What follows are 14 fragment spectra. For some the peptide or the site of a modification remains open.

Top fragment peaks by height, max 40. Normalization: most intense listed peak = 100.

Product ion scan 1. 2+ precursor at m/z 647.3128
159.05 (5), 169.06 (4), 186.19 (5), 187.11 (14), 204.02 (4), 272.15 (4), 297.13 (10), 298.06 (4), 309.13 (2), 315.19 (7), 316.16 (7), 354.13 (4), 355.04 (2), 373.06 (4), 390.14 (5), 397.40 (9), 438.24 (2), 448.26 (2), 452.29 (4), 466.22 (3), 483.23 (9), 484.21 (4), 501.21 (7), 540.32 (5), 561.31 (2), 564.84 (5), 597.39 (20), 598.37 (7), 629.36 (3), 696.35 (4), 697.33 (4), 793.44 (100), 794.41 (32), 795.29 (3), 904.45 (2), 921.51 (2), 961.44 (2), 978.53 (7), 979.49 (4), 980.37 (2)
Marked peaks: no assignments
Interpretation: no peptide assigned
Precursor neutral mass: 1292.611 Da

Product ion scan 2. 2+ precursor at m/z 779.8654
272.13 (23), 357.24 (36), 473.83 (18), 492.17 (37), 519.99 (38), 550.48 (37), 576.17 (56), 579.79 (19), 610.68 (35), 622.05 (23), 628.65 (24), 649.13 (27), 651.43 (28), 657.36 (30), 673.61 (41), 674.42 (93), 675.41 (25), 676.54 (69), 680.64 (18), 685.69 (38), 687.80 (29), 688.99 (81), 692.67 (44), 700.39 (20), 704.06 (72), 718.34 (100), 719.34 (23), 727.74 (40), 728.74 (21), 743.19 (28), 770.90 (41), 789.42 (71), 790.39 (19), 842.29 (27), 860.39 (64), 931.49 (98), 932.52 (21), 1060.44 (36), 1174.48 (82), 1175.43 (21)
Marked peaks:
| m/z | ion |
|---|---|
| 718.34 | y6 |
| 789.42 | y7 +A |
| 860.39 | y8 +A |
| 931.49 | y9 +A |
| 1060.44 | y10 +E |
| 1174.48 | y11 +N |
| 700.39 | y6-H2O |
| 842.29 | y8-H2O |
| 357.24 | a4 |
| 770.90 | parent-H2O++ |
| 719.34 | y6 13C |
| 790.39 | y7 13C |
| 932.52 | y9 13C |
| 1175.43 | y11 13C |
Interpretation: LN[Deamidated]GVNEAAAPTDEEK [very likely]
Precursor error: +0.3 ppm
Precursor neutral mass: 1557.716 Da
Order taken from the database: L1-V4, P10-K15

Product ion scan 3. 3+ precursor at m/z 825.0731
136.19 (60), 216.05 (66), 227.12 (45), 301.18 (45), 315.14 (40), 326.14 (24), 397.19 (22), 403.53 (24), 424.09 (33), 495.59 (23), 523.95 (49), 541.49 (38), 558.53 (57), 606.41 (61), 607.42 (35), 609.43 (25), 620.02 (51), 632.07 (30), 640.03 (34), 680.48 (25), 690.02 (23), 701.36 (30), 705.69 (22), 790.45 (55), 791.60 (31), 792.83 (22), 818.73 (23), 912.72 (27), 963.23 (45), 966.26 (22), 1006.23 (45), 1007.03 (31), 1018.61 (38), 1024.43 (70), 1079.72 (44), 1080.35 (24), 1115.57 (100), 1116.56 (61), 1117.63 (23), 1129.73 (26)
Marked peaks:
| m/z | ion |
|---|---|
| 301.18 | y3 +PGK |
| 790.45 | y8 |
| 1115.57 | y11 +PEV |
| 558.53 | y11++ |
| 632.07 | y12++ +F |
| 701.36 | y7-H2O |
| 1080.35 | b11-NH3 |
| 606.41 | y6 or b12++ |
| 1018.61 | y10 or b20++ |
| 136.19 | Y immonium |
| 791.60 | y8 13C |
| 1116.56 | y11 13C |
Interpretation: YSDNGTSVSSVNFPEVALPAHPGK [very likely]
Precursor error: +2.2 ppm
Precursor neutral mass: 2472.197 Da
Order taken from the database: Y1-N12, P14-V16, A17-H21, P22-K24

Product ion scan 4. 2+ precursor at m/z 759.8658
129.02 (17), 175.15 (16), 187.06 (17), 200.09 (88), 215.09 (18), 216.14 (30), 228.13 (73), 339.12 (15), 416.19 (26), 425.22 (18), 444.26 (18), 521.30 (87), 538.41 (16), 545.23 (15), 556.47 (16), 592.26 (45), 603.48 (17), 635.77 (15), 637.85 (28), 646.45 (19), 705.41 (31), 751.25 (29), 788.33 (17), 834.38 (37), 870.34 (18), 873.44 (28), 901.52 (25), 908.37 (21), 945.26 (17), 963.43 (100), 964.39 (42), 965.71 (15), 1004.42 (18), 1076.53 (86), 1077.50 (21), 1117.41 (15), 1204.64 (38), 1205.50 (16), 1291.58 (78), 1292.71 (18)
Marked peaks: no assignments
Interpretation: none found
Precursor neutral mass: 1517.717 Da

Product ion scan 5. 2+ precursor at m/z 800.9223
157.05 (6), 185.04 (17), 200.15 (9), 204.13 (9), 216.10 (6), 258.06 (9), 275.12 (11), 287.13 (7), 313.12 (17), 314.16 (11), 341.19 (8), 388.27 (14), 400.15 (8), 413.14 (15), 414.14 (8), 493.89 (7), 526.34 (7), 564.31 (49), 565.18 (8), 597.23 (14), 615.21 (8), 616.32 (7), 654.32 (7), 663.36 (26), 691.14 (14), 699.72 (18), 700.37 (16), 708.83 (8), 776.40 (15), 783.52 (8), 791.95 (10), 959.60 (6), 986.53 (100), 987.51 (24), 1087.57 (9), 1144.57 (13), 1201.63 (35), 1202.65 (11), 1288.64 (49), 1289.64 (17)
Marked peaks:
| m/z | ion |
|---|---|
| 204.13 | y2 +GK |
| 564.31 | y5 +C[Propionamide]AD |
| 663.36 | y6 +V |
| 776.40 | y7 +L |
| 986.53 | y9 +PL |
| 493.89 | y9++ |
| 1087.57 | y10 +T |
| 1144.57 | y11 +G |
| 1201.63 | y12 +G |
| 1288.64 | y13 +S |
| 708.83 | y14++ +Q |
| 185.04 | b2 +IA |
| 313.12 | b3 +Q |
| 400.15 | b4 +S |
| 615.21 | b7 +GGT |
| 597.23 | b7-H2O |
| 157.05 | a2 |
| 791.95 | parent-H2O++ |
| 565.18 | y5 13C |
| 987.51 | y9 13C |
| 1202.65 | y12 13C |
| 1289.64 | y13 13C |
Interpretation: IAQSGGTPLLVC[Propionamide]ADGK [likely]
Precursor neutral mass: 1599.830 Da

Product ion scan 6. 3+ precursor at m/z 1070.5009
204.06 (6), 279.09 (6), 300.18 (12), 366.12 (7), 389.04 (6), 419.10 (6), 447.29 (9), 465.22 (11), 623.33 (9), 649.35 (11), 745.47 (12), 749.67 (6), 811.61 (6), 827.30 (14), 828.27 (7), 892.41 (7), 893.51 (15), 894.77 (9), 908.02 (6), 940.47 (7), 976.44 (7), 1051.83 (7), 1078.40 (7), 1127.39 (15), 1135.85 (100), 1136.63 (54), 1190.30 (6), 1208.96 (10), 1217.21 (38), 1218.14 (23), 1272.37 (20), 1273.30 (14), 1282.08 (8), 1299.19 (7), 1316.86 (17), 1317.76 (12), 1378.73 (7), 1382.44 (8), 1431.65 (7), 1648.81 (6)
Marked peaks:
| m/z | ion |
|---|---|
| 623.33 | y5 |
| 892.41 | y8 +GPD |
| 1431.65 | y13 |
| 894.77 | y17++ |
| 1051.83 | y20++ +TNV |
| 1135.85 | y22++ +PA |
| 1217.21 | y23++ +Y |
| 1316.86 | y25++ +AQ |
| 1382.44 | y26++ +M |
| 300.18 | b3 +LAD |
| 447.29 | b4 +F |
| 649.35 | b6 +MA |
| 940.47 | b8 +QY |
| 1272.37 | y24-H2O++ |
Interpretation: LADFMAQYPATNVEVAGHTDSVGPDAYNQK [very likely]
Precursor error: +1.2 ppm
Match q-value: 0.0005
Precursor neutral mass: 3208.481 Da
Order taken from the database: L1-D3, P9-A10, T11-V13, E14-G17, H18-V22, G23-D25, A26-K30

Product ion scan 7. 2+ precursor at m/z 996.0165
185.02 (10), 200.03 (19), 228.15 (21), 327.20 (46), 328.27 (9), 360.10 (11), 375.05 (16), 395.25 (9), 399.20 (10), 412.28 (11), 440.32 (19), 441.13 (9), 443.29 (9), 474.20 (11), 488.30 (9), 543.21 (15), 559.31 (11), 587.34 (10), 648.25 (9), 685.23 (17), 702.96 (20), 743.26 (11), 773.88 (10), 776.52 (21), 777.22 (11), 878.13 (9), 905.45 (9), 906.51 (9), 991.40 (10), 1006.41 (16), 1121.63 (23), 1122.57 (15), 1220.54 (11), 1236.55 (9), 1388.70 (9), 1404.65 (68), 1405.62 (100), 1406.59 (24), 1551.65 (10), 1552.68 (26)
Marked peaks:
| m/z | ion |
|---|---|
| 375.05 | y3 +SVR[Methyl] |
| 905.45 | y8 |
| 1006.41 | y9 +T |
| 1121.63 | y10 +D |
| 1220.54 | y11 +V |
| 1404.65 | y13 +PS |
| 702.96 | y13++ |
| 1551.65 | y14 +F |
| 776.52 | y14++ |
| 327.20 | b3 +VLN |
| 440.32 | b4 +I |
| 587.34 | b5 +F |
| 185.02 | a2 |
| 412.28 | a4 |
| 559.31 | a5 |
| 743.26 | a7 |
| 1122.57 | y10 13C |
Interpretation: VLNIFPSVDTPTC[Carbamidomethyl]ATSVR[Methyl] [long shot]
Precursor neutral mass: 1990.018 Da

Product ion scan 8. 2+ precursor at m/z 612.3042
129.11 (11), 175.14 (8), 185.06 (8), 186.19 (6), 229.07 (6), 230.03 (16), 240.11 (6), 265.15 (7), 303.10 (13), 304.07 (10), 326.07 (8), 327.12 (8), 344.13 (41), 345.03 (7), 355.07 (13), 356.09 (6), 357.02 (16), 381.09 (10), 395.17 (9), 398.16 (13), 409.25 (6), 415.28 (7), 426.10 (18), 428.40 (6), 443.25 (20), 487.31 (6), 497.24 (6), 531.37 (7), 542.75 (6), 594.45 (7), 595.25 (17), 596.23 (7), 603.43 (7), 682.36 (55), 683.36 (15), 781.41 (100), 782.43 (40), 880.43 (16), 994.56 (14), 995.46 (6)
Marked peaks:
| m/z | ion |
|---|---|
| 175.14 | y1 +R |
| 395.17 | y3 +YG |
| 595.25 | y5 +SI |
| 682.36 | y6 +S |
| 781.41 | y7 +V |
| 880.43 | y8 +V |
| 994.56 | y9 +N |
| 230.03 | b2 +NN[Deamidated] |
| 344.13 | b3 +N |
| 443.25 | b4 +V |
| 326.07 | b3-H2O |
| 327.12 | b3-NH3 |
| 426.10 | b4-NH3 |
| 415.28 | a4 |
| 603.43 | parent-H2O++ |
| 596.23 | y5 13C |
| 683.36 | y6 13C |
| 782.43 | y7 13C |
| 995.46 | y9 13C |
Interpretation: NN[Deamidated]NVVSSIYGR [likely]; or N[Deamidated]NNVVSSIYGR [long shot]
Too few site-determining ions to place the modification firmly.
Precursor neutral mass: 1222.594 Da

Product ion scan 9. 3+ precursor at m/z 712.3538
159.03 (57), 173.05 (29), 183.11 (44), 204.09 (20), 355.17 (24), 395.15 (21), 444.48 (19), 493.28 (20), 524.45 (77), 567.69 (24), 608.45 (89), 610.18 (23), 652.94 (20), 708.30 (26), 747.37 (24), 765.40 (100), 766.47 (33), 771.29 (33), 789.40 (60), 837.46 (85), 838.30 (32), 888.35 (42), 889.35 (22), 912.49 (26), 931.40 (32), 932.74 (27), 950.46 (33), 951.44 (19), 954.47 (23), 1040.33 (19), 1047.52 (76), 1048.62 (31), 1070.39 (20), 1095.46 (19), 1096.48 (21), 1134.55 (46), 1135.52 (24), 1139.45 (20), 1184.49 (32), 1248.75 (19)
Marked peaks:
| m/z | ion |
|---|---|
| 204.09 | y2 +GK |
| 610.18 | y5 +QYN[Deamidated] |
| 837.46 | y8 +GGI |
| 950.46 | y9 +I |
| 1047.52 | y10 +P |
| 524.45 | y10++ |
| 1134.55 | y11 +S |
| 567.69 | y11++ |
| 789.40 | b9 |
| 395.15 | b9++ |
| 888.35 | b10 +V |
| 771.29 | b9-H2O |
| 1070.39 | b12-H2O |
| 173.05 | a2 |
| 838.30 | y8 13C |
| 889.35 | b10 13C |
| 951.44 | y9 13C |
| 1048.62 | y10 13C |
| 1135.52 | y11 13C |
Interpretation: EAGAC[Carbamidomethyl]GTAAVISPIGGIQYN[Deamidated]GK [very likely]
Precursor error: +1.5 ppm
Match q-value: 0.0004
Precursor neutral mass: 2134.040 Da
Order taken from the database: E1-A9, G15-I17, Q18-N20, G21-K22

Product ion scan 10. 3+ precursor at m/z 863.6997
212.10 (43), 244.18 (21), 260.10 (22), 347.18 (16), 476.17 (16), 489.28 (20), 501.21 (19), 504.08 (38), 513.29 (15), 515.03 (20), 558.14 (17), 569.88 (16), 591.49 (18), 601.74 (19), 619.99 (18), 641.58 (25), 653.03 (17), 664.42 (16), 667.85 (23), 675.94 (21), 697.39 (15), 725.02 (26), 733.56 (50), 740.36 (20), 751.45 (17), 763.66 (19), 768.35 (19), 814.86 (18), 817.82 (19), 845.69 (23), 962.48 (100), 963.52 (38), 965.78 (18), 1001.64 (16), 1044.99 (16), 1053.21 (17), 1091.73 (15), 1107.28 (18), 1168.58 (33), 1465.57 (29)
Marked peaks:
| m/z | ion |
|---|---|
| 244.18 | y2 +PK |
| 501.21 | y5 +ADA |
| 664.42 | y6 +Y |
| 751.45 | y7 +S |
| 962.48 | y9 +PN |
| 1465.57 | y13 |
| 733.56 | y13++ |
| 260.10 | b3 +DGS |
| 1044.99 | b21++ |
Interpretation: DGSMAFGSN[Deamidated]GGAAPNYEPNSYADAPK [very likely]
Precursor error: +0.4 ppm
Precursor neutral mass: 2588.077 Da
Order taken from the database: D1-S3, M4-A13, P14-E17, P18-N19, A22-A24, P25-K26

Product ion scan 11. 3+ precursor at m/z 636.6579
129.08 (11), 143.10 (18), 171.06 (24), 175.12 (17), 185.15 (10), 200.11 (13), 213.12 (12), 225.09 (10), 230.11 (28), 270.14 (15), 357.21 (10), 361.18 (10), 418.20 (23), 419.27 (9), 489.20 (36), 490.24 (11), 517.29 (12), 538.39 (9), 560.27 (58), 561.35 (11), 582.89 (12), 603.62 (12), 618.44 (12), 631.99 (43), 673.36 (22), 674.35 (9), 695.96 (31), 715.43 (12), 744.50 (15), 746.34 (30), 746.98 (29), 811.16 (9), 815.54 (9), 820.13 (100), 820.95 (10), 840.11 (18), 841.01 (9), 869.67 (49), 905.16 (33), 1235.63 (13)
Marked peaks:
| m/z | ion |
|---|---|
| 175.12 | y1 +R |
| 361.18 | y3 +AD |
| 418.20 | y4 +G |
| 489.20 | y5 +A |
| 560.27 | y6 +A |
| 673.36 | y7 +L |
| 744.50 | y8 +A |
| 815.54 | y9 +A |
| 603.62 | y13++ |
| 631.99 | y14++ +G |
| 695.96 | y15++ +Q |
| 820.13 | y17++ +FT |
| 869.67 | y18++ +V |
| 905.16 | y19++ +A |
| 171.06 | b2 +VA |
| 270.14 | b3 +V |
| 582.89 | b12++ |
| 1235.63 | b13 +A |
| 618.44 | b13++ |
| 538.39 | b11-H2O++ |
| 143.10 | a2 |
| 746.34 | y16++ or b16++ |
| 419.27 | y4 13C |
| 490.24 | y5 13C |
| 561.35 | y6 13C |
| 674.35 | y7 13C |
Interpretation: VAVFTQGPAAEAALAAGADR, carrying a sodium ion in place of a proton (+21.982 Da) at an undetermined site [very likely]
Precursor neutral mass: 1906.952 Da

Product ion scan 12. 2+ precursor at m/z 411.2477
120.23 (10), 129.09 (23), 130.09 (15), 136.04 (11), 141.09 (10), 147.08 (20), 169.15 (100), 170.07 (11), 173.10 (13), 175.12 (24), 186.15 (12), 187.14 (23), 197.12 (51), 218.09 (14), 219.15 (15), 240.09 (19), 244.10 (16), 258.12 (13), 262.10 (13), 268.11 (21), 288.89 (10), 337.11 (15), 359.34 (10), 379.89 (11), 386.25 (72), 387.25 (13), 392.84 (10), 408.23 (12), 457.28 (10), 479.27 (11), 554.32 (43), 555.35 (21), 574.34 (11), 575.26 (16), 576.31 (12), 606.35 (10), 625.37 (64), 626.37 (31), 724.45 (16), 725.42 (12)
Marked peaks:
| m/z | ion |
|---|---|
| 147.08 | y1 +K |
| 218.09 | y2 +A |
| 386.25 | y4 +PA |
| 457.28 | y5 +A |
| 554.32 | y6 +P |
| 625.37 | y7 +A |
| 724.45 | y8 +V |
| 197.12 | b2 +PV |
| 268.11 | b3 +A |
| 129.09 | y1-H2O |
| 169.15 | a2 |
| 240.09 | a3 |
| 408.23 | a5 |
| 387.25 | y4 13C |
| 555.35 | y6 13C |
| 626.37 | y7 13C |
Interpretation: PVAPAPAAK [very likely]
Precursor error: +0.2 ppm
Precursor neutral mass: 820.481 Da
Order taken from the database: P6-A7

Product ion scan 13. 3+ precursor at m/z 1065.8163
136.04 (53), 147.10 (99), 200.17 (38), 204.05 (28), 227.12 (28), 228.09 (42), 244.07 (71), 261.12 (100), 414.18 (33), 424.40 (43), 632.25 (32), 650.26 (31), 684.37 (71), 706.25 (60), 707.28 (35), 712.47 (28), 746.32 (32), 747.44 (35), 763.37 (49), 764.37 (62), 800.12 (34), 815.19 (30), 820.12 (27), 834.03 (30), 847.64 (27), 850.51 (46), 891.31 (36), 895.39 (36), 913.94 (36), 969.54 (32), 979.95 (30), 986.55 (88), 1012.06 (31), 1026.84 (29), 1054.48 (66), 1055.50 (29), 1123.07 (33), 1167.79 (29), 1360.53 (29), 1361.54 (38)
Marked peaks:
| m/z | ion |
|---|---|
| 147.10 | y1 +Q |
| 261.12 | y2 +N |
| 707.28 | y6 |
| 764.37 | y7 +G |
| 1360.53 | y13 |
| 228.09 | b2 +NL |
| 414.18 | b4 +AD |
| 763.37 | b7 +FMA |
| 891.31 | b8 +Q |
| 1054.48 | b9 +Y |
| 200.17 | a2 |
| 746.32 | b7-NH3 or y7-H2O |
| 136.04 | Y immonium |
| 1055.50 | b9 13C |
Interpretation: NLADFMAQYPATNVEVAGHTDSVGPDAYNQ [very likely]
Precursor error: +0.6 ppm
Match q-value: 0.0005
Precursor neutral mass: 3194.427 Da
Order taken from the database: N1-L2, A3-D4, F5-A7, P10-A17, G18-V23, P25-Y28

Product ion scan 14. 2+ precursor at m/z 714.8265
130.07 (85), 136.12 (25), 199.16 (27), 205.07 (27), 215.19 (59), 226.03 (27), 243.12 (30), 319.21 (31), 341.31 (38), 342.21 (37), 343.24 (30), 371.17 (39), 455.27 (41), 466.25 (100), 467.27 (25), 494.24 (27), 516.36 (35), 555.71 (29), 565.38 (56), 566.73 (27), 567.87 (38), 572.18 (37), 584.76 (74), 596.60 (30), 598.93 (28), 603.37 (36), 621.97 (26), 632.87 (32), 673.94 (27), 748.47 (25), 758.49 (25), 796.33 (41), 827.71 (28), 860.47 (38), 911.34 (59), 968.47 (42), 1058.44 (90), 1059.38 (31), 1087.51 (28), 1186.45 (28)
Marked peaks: no assignments
Interpretation: unidentified
Precursor neutral mass: 1427.638 Da

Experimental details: Digestion of the proteins employed trypsin. The spectra come from Orbitrap Fusion, and fragmentation was by HCD. MS2 resolution: low (0.5 m/z tolerance).